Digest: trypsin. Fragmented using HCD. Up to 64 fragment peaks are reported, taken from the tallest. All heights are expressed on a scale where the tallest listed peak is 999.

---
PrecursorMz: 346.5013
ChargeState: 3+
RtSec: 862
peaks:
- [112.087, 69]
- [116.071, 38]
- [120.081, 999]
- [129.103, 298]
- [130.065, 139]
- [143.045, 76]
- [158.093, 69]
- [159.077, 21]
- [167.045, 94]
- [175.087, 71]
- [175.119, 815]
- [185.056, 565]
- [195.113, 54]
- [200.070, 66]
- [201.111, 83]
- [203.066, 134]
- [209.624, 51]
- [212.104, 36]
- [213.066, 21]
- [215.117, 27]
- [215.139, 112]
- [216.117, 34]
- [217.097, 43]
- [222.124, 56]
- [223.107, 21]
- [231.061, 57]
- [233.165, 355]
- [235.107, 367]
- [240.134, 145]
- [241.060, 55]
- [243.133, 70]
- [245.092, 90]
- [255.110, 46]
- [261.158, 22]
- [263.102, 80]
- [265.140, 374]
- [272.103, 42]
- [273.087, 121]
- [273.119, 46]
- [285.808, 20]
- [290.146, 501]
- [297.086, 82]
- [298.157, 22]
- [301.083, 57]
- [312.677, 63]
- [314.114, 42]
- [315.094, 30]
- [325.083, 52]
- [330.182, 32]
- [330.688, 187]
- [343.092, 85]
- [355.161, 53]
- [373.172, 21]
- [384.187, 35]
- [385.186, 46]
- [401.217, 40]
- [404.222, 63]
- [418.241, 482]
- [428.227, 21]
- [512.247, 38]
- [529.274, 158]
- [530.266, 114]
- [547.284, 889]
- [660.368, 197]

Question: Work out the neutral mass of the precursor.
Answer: 1036.482 Da = 3 × (m/z − 1.00728).

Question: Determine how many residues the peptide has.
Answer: The peptide has 8 residues.

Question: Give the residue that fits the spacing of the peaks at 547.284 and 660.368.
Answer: With a residue mass of 113.084, leucine or isoleucine (L/I) matches the gap of 113.084.

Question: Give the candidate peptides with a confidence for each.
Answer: DDFIEKDR
Certainty: 0.99

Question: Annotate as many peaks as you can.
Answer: [(112.087, "imm(R-NH3)"), (120.081, "imm(F)"), (158.093, "y1-NH3"), (175.119, "y1"), (201.111, "y3-NH3²⁺"), (203.066, "a2"), (209.624, "y3²⁺"), (215.139, "int. IE-CO"), (231.061, "b2"), (233.165, "int. FI-CO"), (235.107, "int. DF-CO"), (243.133, "int. IE"), (261.158, "int. FI"), (263.102, "int. DF"), (265.140, "y4-H2O²⁺"), (273.119, "y2-NH3"), (290.146, "y2"), (330.688, "y5²⁺"), (355.161, "int. EKD-H2O"), (373.172, "int. EKD"), (401.217, "y3-NH3"), (404.222, "y6²⁺"), (418.241, "y3"), (529.274, "y4-H2O"), (547.284, "y4"), (660.368, "y5")]

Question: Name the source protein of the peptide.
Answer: Ribulose bisphosphate carboxylase large chain (rbcL, A0A8F5V8I7), residues 351 to 358.